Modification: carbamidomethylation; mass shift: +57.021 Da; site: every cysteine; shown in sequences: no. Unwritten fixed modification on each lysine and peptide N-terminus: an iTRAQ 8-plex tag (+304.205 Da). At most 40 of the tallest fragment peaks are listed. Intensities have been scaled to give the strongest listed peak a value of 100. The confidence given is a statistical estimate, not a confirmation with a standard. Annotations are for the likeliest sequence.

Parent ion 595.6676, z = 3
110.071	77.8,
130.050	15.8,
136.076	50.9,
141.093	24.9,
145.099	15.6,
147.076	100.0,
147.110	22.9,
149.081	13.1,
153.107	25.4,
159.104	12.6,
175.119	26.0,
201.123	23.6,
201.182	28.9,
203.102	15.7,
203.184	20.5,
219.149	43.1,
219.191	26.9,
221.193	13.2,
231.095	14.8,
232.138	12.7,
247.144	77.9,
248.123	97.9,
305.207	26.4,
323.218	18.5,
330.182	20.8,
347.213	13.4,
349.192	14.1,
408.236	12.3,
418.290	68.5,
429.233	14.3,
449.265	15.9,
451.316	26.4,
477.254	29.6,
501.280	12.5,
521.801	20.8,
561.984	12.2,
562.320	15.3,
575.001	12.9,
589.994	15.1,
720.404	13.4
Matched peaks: 501.280 [y(5)] | 429.233 [y(8)(2+) +NIE] | 408.236 [b(4)(2+)] | 521.801 [b(6)(2+) +IN] | 477.254 [y(9)-NH3(2+)] | 589.994 [p-NH3(3+)]
Potential peptides:
- RPEQINIEGRPAT - toss-up

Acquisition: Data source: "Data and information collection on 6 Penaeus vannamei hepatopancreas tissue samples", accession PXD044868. Organism: Penaeus vannamei. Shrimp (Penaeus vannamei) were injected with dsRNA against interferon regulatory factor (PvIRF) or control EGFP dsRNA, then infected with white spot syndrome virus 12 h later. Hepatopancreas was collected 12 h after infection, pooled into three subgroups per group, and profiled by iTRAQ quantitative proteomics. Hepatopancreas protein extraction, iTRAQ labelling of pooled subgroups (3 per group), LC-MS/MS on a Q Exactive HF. Experimental condition: material: hepatopancreas; treatment: white spot syndrome virus infection; time: 12 h post infection. Cleavage enzyme: trypsin. For these measurements the instrument was Q Exactive HF.